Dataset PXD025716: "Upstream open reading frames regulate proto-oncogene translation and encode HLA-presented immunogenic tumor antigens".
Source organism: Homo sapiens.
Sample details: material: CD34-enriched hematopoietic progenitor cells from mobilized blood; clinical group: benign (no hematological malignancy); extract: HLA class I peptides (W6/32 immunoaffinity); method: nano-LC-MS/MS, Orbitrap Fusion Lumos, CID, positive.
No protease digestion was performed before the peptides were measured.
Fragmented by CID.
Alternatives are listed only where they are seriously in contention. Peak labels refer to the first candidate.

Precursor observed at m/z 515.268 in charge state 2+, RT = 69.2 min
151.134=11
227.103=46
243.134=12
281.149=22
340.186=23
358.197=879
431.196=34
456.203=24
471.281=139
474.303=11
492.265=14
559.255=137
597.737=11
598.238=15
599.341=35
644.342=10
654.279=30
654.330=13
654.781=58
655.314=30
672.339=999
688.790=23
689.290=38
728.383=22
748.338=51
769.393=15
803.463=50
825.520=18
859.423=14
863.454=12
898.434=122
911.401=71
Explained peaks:
  358.197 y3+
  471.281 y4+
  599.341 y5+
  728.383 y6+
  859.423 y7+
  431.196 b4+
  559.255 b5+
  672.339 b6+
  769.393 b7+
  898.434 b8+
  243.134 y2-H2O+
  340.186 y3-H2O+
  654.330 b6-H2O+
  655.314 b6-NH3+
  644.342 a6+
  227.103 PE internal
Best candidate: AVMEQIPEI
Match confidence: 99%
Next best: none in contention
Modifications: none | Elemental formula: C45H76N10O15S | Backbone bonds with an ion: 7 of 8 | Source protein: Exportin-5 (XPO5, Q9HAV4) | Protein's organism: Homo sapiens